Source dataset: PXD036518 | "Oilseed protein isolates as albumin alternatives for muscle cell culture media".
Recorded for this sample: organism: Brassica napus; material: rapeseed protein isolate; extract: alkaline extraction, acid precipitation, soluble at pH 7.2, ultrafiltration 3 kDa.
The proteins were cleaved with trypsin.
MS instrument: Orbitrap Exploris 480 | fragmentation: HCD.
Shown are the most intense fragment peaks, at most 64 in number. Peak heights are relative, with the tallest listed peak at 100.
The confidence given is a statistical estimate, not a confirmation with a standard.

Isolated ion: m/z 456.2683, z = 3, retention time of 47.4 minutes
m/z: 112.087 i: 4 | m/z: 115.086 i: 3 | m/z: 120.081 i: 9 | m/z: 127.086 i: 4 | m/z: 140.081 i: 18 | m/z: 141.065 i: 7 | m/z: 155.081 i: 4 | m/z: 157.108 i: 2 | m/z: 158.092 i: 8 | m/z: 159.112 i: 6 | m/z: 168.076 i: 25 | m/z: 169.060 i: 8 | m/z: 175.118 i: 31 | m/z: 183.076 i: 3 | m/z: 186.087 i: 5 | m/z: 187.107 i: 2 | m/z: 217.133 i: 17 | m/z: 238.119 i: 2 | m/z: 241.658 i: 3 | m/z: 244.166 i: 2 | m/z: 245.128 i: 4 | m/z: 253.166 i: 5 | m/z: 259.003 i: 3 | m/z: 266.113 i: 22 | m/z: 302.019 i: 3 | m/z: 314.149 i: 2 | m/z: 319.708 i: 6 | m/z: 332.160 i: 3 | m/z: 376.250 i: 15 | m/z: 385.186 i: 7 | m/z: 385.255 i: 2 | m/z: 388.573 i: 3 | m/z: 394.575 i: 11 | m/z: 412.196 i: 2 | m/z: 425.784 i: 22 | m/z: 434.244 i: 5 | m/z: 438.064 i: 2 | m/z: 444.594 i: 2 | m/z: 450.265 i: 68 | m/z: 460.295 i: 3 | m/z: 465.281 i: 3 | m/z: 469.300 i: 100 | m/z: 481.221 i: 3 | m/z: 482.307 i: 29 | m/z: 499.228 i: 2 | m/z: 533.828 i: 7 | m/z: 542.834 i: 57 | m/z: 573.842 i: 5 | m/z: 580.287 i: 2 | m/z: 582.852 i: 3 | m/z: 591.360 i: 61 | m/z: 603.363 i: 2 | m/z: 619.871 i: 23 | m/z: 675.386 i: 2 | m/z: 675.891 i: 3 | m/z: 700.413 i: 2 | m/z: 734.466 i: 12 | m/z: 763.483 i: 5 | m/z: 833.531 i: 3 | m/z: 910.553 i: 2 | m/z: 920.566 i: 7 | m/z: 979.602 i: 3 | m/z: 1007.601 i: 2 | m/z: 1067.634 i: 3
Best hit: QGPFSVIRPPLR [0.99]
Modified residues: none
Elemental formula: C63H103N19O15
Precursor error: -3.7 ppm
Intensity explained: 87%
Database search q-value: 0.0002
Neutral mass: 1365.783 Da
Ion assignments:
m/z: 112.087 i: 4 ion: imm(R-NH3) | m/z: 115.086 i: 3 ion: none | m/z: 120.081 i: 9 ion: imm(F) | m/z: 127.086 i: 4 ion: internal-GP-CO | m/z: 140.081 i: 18 ion: none | m/z: 141.065 i: 7 ion: none | m/z: 155.081 i: 4 ion: internal-GP | m/z: 157.108 i: 2 ion: y1-H2O | m/z: 158.092 i: 8 ion: a2 | m/z: 159.112 i: 6 ion: internal-SV-CO | m/z: 168.076 i: 25 ion: b2-H2O | m/z: 169.060 i: 8 ion: b2-NH3 | m/z: 175.118 i: 31 ion: y1 | m/z: 183.076 i: 3 ion: none | m/z: 186.087 i: 5 ion: b2 | m/z: 187.107 i: 2 ion: internal-SV | m/z: 217.133 i: 17 ion: internal-PF-CO | m/z: 238.119 i: 2 ion: none | m/z: 241.658 i: 3 ion: y4^2 | m/z: 244.166 i: 2 ion: none | m/z: 245.128 i: 4 ion: internal-PF | m/z: 253.166 i: 5 ion: none | m/z: 259.003 i: 3 ion: none | m/z: 266.113 i: 22 ion: b3-NH3 | m/z: 302.019 i: 3 ion: none | m/z: 314.149 i: 2 ion: internal-PFS-H2O | m/z: 319.708 i: 6 ion: y5^2 | m/z: 332.160 i: 3 ion: internal-PFS | m/z: 376.250 i: 15 ion: y6^2 | m/z: 385.186 i: 7 ion: none | m/z: 385.255 i: 2 ion: y3 | m/z: 388.573 i: 3 ion: none | m/z: 394.575 i: 11 ion: y10^3 | m/z: 412.196 i: 2 ion: b4-H2O | m/z: 425.784 i: 22 ion: y7^2 | m/z: 434.244 i: 5 ion: b8-H2O^2 | m/z: 438.064 i: 2 ion: none | m/z: 444.594 i: 2 ion: none | m/z: 450.265 i: 68 ion: p-H2O^3 | m/z: 460.295 i: 3 ion: y8-H2O^2 | m/z: 465.281 i: 3 ion: y4-NH3 | m/z: 469.300 i: 100 ion: y8^2 | m/z: 481.221 i: 3 ion: none | m/z: 482.307 i: 29 ion: y4 | m/z: 499.228 i: 2 ion: b5-H2O | m/z: 533.828 i: 7 ion: y9-H2O^2 | m/z: 542.834 i: 57 ion: y9^2 | m/z: 573.842 i: 5 ion: none | m/z: 580.287 i: 2 ion: none | m/z: 582.852 i: 3 ion: y10-NH3^2 | m/z: 591.360 i: 61 ion: y10^2 | m/z: 603.363 i: 2 ion: none | m/z: 619.871 i: 23 ion: y11^2 | m/z: 675.386 i: 2 ion: none | m/z: 675.891 i: 3 ion: none | m/z: 700.413 i: 2 ion: internal-PFSVIR | m/z: 734.466 i: 12 ion: y6-NH3 | m/z: 763.483 i: 5 ion: none | m/z: 833.531 i: 3 ion: y7-NH3 | m/z: 910.553 i: 2 ion: none | m/z: 920.566 i: 7 ion: y8-NH3 | m/z: 979.602 i: 3 ion: none | m/z: 1007.601 i: 2 ion: none | m/z: 1067.634 i: 3 ion: y9-NH3